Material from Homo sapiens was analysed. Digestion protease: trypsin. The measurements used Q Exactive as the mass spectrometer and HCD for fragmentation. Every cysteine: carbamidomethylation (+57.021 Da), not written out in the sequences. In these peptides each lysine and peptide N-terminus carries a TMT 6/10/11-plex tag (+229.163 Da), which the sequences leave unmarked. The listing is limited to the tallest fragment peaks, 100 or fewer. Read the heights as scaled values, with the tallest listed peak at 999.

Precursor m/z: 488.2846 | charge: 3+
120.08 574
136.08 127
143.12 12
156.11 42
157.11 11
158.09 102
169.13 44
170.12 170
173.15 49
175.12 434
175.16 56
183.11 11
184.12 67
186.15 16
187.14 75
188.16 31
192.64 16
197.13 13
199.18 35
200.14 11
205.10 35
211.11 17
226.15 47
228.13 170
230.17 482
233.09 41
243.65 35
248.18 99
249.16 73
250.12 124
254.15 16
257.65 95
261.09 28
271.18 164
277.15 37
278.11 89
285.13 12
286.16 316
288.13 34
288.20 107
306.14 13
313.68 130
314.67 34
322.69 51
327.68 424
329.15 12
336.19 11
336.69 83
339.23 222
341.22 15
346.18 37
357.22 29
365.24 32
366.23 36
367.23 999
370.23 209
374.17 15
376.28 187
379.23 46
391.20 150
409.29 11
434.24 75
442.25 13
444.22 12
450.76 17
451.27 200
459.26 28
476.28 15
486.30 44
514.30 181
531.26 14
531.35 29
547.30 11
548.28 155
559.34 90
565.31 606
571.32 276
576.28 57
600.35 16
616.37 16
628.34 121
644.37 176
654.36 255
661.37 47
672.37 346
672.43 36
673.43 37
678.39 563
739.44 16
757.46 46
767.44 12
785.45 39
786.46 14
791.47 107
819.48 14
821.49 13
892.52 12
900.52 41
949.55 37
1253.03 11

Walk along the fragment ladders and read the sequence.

With a charge of 3+, the precursor at m/z 488.2846 amounts to 1461.832 Da as a neutral molecule.

From the C-terminus, the y series, with water plus one proton (19.018) as its origin:
y1 175.12: +156.10 = R
y2 288.20: +113.08 = L/I
y3 451.27: +163.07 = Y
y4 565.31: +114.04 = N
y5 678.39: +113.08 = L/I
y6 791.47: +113.08 = L/I
y7 892.52: +101.05 = T
y8 949.55: +57.03 = G
From the last y ion up to MH+: 513.29 = a gap, perhaps F + H, after taking off the terminal +229.16

The b-ion series, read from the N-terminus, with a start of 1.007 (one proton):
b1 367.23: +366.22 = H with the terminal +229.16
b2 514.30: +147.07 = F
b3 571.32: +57.02 = G
b4 672.37: +101.05 = T
b5 785.45: +113.08 = L/I

The peptide comes out as HFGTILNYLR, calculated mass 1461.830 Da. Telling L from I takes more than these masses.

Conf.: almost certain, 99%
Assigned peaks:
immonium F	120.08
immonium Y	136.08
y1-H2O	157.11
y1-NH3	158.09
y1	175.12
b1(2+)	184.12
int LN-CO	200.14
int FG	205.10
int LN	228.13
tag ion	230.17
int NY-CO	250.12
b2(2+)	257.65
y2-NH3	271.18
b3-H2O(2+)	277.15
int NY	278.11
b3(2+)	286.16
int FGT-H2O	288.13
y2	288.20
int FGT	306.14
b4-H2O(2+)	327.68
b4(2+)	336.69
a1	339.23
int ILN	341.22
b1	367.23
int LNY	391.20
y3-NH3	434.24
y3	451.27
a2	486.30
b2	514.30
y4-H2O	547.30
y4-NH3	548.28
y4	565.31
b3	571.32
a4	644.37
b4-H2O	654.36
y5-NH3	661.37
b4	672.37
y5	678.39
a5	757.46
b5-H2O	767.44
b5	785.45
y6	791.47
y7	892.52
y8	949.55